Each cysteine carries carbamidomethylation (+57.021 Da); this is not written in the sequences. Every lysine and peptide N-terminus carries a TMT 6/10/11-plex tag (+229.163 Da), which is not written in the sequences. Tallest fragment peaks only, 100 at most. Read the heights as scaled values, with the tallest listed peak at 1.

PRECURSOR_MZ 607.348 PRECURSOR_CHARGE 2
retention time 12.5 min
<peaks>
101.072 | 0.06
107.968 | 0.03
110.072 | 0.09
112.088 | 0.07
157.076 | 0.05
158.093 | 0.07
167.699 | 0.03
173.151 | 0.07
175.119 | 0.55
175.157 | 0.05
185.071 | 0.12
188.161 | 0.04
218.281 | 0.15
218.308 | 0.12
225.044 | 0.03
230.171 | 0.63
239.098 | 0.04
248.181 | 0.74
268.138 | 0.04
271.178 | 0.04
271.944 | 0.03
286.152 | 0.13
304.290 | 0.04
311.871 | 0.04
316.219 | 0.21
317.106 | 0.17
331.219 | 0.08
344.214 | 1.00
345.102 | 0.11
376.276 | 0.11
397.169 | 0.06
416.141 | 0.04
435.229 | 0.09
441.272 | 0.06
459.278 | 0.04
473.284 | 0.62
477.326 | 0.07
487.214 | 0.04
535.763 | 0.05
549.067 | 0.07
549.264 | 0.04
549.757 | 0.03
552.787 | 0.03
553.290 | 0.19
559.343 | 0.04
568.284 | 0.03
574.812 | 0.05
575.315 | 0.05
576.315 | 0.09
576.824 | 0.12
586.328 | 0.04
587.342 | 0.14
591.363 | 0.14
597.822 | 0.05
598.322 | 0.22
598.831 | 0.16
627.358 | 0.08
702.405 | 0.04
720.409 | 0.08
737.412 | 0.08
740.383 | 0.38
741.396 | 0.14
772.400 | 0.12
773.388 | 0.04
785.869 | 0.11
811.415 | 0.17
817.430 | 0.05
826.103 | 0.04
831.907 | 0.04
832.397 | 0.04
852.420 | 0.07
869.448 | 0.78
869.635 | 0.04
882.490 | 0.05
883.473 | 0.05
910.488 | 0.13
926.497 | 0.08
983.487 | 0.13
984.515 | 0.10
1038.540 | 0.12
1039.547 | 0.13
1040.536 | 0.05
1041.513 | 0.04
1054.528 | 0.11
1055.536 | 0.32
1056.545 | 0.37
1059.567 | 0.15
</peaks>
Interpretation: TQQPGGQLR
Match confidence: 95%
Modifications: only the fixed ones; Chemical formula: C48[13C]4H89N16[15N]O16; Theoretical neutral mass: 1212.6778 Da; Cleavages seen: 6 of 8; Protein: WAS/WASL-interacting protein family member 3 (Wipf3, Q9Z0G8); Organism: Rattus norvegicus; Observed mass: 1212.681 Da
Identified fragments:
m/z 175.119: y1
m/z 473.284: y4
m/z 627.358: y6
m/z 883.473: y8
m/z 331.219: b1
m/z 459.278: b2
m/z 587.342: b3
m/z 926.497: b7
m/z 158.093: y1-NH3
m/z 271.178: y2-NH3
m/z 559.343: a3
m/z 598.831: precursor-NH3^2
m/z 101.072: immonium Q
m/z 112.088: immonium R-NH3
m/z 230.171: cleaved tag
Likely interfering peptide: NPPSDAVQR (2+, m/z 606.83): b5 740.383, y7 772.400, b6 811.415, y8 869.448, b7 910.488, b8 1038.540

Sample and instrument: The analysed material came from Rattus norvegicus. Sample details: material: adenohypophysis; multiplexed conditions: negative control and GnRH (gonadorelin) treated. Protein cleavage by trypsin. MS2 spectra: HCD, acquired on Q Exactive HF.